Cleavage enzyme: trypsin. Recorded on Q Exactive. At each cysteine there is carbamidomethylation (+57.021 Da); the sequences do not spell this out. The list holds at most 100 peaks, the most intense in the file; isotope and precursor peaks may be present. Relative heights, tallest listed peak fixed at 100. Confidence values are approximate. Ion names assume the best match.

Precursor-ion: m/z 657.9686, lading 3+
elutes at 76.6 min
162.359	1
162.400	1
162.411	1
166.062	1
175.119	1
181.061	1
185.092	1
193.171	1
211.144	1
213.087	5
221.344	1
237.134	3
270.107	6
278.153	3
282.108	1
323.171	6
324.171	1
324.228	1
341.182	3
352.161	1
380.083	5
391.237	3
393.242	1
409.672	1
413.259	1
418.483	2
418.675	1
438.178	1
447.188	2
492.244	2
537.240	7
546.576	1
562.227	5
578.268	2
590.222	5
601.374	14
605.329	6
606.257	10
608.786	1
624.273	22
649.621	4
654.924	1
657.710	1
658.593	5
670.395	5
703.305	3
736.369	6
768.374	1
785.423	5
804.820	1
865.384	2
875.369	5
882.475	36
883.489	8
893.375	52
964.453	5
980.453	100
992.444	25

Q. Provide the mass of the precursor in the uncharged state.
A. In daltons, 1970.884, from (m/z − 1.00728) × 3.

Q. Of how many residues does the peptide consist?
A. 19 amino acid residues.

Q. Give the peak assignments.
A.
278.153,y2+ +MK
391.237,y3+ +L
601.374,y5+ +PI
768.374,y6+ +S(+79.97)
980.453,y8+ +PD
237.134,b2+ +VH
352.161,b3+ +D
537.240,b6+ +GGA
624.273,b7+ +S
893.375,b10+ +PDG
447.188,b10++
992.444,b11+ +V
670.395,y6-H3PO4+
785.423,y7-H3PO4+
865.384,y7-H2O+
882.475,y8-H3PO4+
606.257,b7-H2O+
409.672,b9-H2O++
875.369,b10-H2O+
964.453,a11+
185.092,int. SP
211.144,int. PI
213.087,int. PD
270.107,int. PDG
324.228,int. PIL
380.083,int. PDS(+79.97)
590.222,int. PDS(+79.97)PI
703.305,int. PDS(+79.97)PIL

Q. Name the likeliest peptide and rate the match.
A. VHDGGASPDGVPDS(+79.97)PILMK, probability 99%